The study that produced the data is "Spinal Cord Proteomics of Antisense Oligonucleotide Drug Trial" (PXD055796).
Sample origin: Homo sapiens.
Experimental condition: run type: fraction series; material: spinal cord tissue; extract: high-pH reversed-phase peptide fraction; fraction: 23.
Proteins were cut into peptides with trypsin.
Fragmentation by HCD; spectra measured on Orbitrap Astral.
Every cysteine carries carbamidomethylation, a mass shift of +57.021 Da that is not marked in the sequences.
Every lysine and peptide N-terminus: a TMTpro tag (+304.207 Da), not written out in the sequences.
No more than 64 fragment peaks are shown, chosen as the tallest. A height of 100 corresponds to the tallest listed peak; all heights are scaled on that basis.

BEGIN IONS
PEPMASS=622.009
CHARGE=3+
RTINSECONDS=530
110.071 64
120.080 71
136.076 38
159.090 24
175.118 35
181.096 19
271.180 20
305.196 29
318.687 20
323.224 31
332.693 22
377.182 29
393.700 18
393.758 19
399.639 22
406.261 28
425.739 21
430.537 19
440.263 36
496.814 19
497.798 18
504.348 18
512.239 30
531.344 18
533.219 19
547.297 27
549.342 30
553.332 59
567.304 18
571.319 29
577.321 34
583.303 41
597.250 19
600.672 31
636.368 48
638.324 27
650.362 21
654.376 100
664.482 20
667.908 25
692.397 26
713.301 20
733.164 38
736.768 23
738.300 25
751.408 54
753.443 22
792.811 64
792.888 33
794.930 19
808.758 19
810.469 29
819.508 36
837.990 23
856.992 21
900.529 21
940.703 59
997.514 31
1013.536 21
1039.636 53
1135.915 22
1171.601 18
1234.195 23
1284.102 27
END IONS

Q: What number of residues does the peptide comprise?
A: 14 amino acid residues.

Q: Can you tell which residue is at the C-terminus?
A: Arginine, symbol R.

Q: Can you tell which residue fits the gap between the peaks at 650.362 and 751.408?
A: That is a gap of 101.046, so it matches threonine (T) (residue mass 101.048).

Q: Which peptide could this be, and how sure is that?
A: TFTVSSSVTFQVTR
Estimated probability: 0.99

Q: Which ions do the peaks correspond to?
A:
- immonium F, 120.080
- y1, 175.118
- TFQ internal, 377.182
- b1, 406.261
- y7++, 425.739
- b2, 553.332
- b3-H2O, 636.368
- y5, 650.362
- b3, 654.376
- y6, 751.408
- b4, 753.443